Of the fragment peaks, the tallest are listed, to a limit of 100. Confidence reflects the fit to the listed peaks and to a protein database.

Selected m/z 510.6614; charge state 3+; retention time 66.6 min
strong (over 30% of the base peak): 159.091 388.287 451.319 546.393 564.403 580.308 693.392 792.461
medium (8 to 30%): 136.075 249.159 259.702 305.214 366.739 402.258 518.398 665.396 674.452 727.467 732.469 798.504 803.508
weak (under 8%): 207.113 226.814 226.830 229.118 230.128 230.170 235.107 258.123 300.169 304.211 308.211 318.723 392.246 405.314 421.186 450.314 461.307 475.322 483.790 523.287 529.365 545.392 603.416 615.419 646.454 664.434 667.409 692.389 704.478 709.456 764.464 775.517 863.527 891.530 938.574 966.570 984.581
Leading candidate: K(+304.21)LWAYIK(+304.21)
Probability correct: 70%
Runners-up: (+304.21)-KLWAYIK(+304.21) - 10%
Peak identities (first sequence): y1 at 451.319, b2 at 546.393, imm W at 159.091, y2 at 564.403, y3 at 727.467, imm Y at 136.075, intact tag at 305.214, a2 at 518.398, b4 at 803.508, b3 at 732.469, y4 at 798.504, b4^2+ at 402.258, b3^2+ at 366.739, internal AY-CO at 207.113, a1 at 405.314, internal WA at 258.123, b2-NH3 at 529.365, a4 at 775.517, a3 at 704.478, internal AY at 235.107, internal WA-CO at 230.128, internal WAY at 421.186, b5 at 966.570, y3-H2O at 709.456, a5 at 938.574, internal LW at 300.169, b5^2+ at 483.790, y5 at 984.581

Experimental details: Protein digestion was performed with trypsin. Tandem mass spectra were obtained on Orbitrap Fusion Lumos.